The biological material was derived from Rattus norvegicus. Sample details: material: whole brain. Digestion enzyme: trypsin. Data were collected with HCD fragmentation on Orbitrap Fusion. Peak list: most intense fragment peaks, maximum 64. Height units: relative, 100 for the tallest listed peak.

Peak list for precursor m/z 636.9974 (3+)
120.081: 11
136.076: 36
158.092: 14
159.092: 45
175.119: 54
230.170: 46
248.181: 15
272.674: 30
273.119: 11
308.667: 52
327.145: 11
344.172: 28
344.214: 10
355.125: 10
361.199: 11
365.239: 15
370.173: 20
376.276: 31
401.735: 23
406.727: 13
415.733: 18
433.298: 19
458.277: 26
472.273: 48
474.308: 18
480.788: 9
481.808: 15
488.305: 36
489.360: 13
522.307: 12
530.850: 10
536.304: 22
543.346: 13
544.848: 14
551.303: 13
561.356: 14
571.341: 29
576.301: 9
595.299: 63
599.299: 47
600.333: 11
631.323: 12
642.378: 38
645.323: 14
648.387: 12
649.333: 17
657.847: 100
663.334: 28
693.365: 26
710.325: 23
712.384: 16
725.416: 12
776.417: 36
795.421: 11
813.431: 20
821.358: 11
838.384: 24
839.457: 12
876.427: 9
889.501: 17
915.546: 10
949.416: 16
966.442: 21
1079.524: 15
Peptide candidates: {"[TMT6plex]-DRDITLQQDAYWR": "99%"}
Mods: a TMT 6/10/11-plex tag on the N-terminus
Chemical formula: C81[13C]4H130N23[15N]O26
Mass error: +0.6 ppm
Intensity explained: 56%
Bond coverage: 9 of 12
Observed mass: 1907.970 Da
Matched peaks: 175.12 y1; 361.20 y2; 595.30 y4; 710.33 y5; 838.38 y6; 966.44 y7; 1079.52 y8; 308.67 b3^2; 415.73 b5^2; 472.27 b6^2; 536.30 b7^2; 600.33 b8^2; 657.85 b9^2; 693.37 b10^2; 158.09 y1-NH3; 344.17 y2-NH3; 821.36 y6-NH3; 949.42 y7-NH3; 599.30 b3-NH3; 712.38 b4-NH3; 813.43 b5-NH3; 406.73 b5-H2O^2; 649.33 b9-NH3^2; 631.32 p-NH3^3; 136.08 immonium Y; 159.09 immonium W; 230.17 intact tag